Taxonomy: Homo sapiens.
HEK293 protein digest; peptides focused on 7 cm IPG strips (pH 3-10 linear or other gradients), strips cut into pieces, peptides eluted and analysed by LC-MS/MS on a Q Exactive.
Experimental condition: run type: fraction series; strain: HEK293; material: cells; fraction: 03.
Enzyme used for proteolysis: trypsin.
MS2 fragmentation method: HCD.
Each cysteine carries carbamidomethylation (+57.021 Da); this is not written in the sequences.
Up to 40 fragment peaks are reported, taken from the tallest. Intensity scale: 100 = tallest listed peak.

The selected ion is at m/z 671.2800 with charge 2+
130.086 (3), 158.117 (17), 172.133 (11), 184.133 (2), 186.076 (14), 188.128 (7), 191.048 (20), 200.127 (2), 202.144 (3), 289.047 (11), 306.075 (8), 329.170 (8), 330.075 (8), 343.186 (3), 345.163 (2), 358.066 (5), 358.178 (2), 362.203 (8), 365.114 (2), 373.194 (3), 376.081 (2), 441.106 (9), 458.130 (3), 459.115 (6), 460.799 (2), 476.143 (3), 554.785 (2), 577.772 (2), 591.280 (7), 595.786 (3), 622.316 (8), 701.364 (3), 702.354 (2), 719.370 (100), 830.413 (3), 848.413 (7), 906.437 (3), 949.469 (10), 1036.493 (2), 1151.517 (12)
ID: (carb)-M(ox)DSTEPPYSQK (high)
Modified residues: carbamylation on the N-terminus and oxidation on M1 | Formula: C55H84N14O23S | Monoisotopic mass: 1340.5554 Da | Mass error: -7.4 ppm | Explained intensity: 57% | Measured neutral mass: 1340.545 Da | Residues whose order the peaks leave open: P7-Y8, S9-K11
Marked peaks: y1-NH3 (130.086) | b1 (191.048) | b2 (306.075) | int PPY (358.178) | y3 (362.203) | a3 (365.114) | b4-H2O (476.143) | y5 (622.316) | y6-H2O (701.364) | y6 (719.370) | y7 (848.413) | y8 (949.469) | y9 (1036.493) | y10 (1151.517)